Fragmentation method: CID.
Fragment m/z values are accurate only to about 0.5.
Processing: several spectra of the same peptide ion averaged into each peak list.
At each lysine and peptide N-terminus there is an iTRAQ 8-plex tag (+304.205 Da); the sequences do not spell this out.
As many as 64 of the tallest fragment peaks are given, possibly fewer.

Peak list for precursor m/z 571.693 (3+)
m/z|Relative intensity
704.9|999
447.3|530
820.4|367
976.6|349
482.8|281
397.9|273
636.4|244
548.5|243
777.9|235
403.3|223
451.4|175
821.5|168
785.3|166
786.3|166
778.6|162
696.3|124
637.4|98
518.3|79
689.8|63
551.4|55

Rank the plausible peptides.
KGVAINFVTR, 99%

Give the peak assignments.
397.9 b2++; 447.3 b3++; 451.4 y8-H2O++; 482.8 b4++; 636.4 y5+; 637.4 y5+ isotope; 820.4 y7+; 821.5 y7+ isotope; 976.6 y9+

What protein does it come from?
Eukaryotic initiation factor 4A-1 (EIF4A1, P41376), residues 375 to 384.